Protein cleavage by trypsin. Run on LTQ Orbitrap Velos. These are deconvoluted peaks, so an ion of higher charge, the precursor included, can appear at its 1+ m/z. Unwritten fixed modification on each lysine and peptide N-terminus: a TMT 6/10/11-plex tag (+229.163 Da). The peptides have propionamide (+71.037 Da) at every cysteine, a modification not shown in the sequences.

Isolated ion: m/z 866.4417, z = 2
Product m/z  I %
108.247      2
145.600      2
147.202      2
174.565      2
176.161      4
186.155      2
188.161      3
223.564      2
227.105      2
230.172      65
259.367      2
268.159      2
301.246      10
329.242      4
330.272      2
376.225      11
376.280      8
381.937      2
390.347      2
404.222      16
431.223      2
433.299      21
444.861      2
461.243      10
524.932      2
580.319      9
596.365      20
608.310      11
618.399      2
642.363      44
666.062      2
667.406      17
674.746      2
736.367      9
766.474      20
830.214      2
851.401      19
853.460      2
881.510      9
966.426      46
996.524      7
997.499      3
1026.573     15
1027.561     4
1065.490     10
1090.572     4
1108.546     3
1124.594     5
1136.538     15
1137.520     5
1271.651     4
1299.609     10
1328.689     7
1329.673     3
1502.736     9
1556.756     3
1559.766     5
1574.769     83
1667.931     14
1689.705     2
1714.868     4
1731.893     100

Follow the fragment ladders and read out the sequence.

A precursor at m/z 866.4417 with charge 2+ means a neutral mass of 1730.869 Da.

y ladder, read from the C-terminal end, beginning with water plus a proton (19.018):
y1 376.280: +357.262 = K(+229.16)
y2 433.299: +57.019 = G
y3 596.365: +163.066 = Y
y4 667.406: +71.041 = A
y5 766.474: +99.068 = V
y6 881.510: +115.036 = D
y7 996.524: +115.014 = D
y8 1124.594: +128.070 = Q
y9 1271.651: +147.057 = F
y10 1328.689: +57.038 = G
Remainder from the last y ion to MH+: 403.19 = C(+71.04) with the terminal +229.16

b ions in order from the N-terminus, measured from a proton (1.007):
b1 404.222: +403.215 = C(+71.04) with the terminal +229.16
b2 461.243: +57.021 = G
b3 608.310: +147.067 = F
b4 736.367: +128.057 = Q
b5 851.401: +115.034 = D
b6 966.426: +115.025 = D
b7 1065.490: +99.064 = V
b8 1136.538: +71.048 = A
b9 1299.609: +163.071 = Y
Last b ion to MH+ minus water: 414.26 = an unassigned stretch

Answer: the peptide is CGFQDDVAYGK, with calculated mass 1730.870 Da.

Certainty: 0.99
Peaks accounted for: y1+ = 376.280, y2+ = 433.299, y3+ = 596.365, y4+ = 667.406, y5+ = 766.474, y6+ = 881.510, y7+ = 996.524, y8+ = 1124.594, y9+ = 1271.651, y10+ = 1328.689, b1+ = 404.222, b2+ = 461.243, b3+ = 608.310, b4+ = 736.367, b5+ = 851.401, b6+ = 966.426, b7+ = 1065.490, b8+ = 1136.538, b9+ = 1299.609, a1+ = 376.225, a3+ = 580.319, a8+ = 1108.546, precursor+ = 1731.893, tag ion = 230.172